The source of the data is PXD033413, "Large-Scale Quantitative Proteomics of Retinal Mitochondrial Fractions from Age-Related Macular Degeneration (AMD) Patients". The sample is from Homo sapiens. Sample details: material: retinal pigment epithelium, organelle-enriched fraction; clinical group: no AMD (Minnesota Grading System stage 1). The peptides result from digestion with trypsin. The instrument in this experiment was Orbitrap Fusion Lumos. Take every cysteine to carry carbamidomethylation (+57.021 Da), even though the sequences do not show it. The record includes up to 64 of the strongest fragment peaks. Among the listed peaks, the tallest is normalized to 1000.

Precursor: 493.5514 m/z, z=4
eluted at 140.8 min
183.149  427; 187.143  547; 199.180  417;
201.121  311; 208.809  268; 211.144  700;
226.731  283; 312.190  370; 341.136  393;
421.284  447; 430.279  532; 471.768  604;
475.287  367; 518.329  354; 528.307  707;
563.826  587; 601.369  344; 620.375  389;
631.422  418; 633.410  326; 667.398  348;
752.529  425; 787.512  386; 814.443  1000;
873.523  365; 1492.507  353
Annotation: [(667.398, "y5"), (471.768, "y8++"), (528.307, "y9++"), (563.826, "y10++"), (620.375, "y11++"), (211.144, "b2"), (421.284, "b4"), (518.329, "b5"), (631.422, "b6"), (183.149, "a2"), (312.190, "internal PLT")]
Matches:
#1 LPPLPLTLALGAFLNHRK, 99%
Mods: none; Molecular formula: C94H155N25O21; Calculated mass: 1970.1829 Da; Precursor error: -3.3 ppm; Matched intensity: 46%; Backbone bonds with an ion: 9 of 17; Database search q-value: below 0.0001; Taxon: Homo sapiens